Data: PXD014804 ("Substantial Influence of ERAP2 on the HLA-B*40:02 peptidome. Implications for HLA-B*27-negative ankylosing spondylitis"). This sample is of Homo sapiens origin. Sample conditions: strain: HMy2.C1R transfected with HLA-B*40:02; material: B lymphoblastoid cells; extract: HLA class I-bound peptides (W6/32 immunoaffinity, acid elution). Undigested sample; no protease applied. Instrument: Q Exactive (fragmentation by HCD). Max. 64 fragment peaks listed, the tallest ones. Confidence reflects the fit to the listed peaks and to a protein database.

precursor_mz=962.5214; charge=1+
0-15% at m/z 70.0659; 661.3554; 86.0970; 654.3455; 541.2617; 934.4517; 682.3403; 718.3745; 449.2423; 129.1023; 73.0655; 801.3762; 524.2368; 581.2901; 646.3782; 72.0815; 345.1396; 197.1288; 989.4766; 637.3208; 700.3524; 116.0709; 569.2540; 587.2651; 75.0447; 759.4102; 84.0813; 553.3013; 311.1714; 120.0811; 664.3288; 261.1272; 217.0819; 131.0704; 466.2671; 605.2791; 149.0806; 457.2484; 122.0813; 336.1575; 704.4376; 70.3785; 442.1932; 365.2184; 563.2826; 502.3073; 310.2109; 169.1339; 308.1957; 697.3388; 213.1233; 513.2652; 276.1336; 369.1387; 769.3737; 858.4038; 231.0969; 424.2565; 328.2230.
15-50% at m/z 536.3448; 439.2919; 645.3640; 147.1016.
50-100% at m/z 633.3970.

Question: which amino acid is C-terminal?
Leucine or isoleucine [L/I].

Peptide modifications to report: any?
No, none to report.

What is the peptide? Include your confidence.
EEAPPPPLL
Chance of being right: 98%
Other possibilities: nothing close

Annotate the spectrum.
70.0659  immonium P
86.0970  immonium L/I
231.0969  a2
308.1957  PPL internal
439.2919  y4
524.2368  b5
536.3448  y5
633.3970  y6
704.4376  y7

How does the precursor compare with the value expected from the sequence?
The m/z calculates to 962.5193, so the error is +2.2 ppm.

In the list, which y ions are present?
y4, y5, y6 and y7.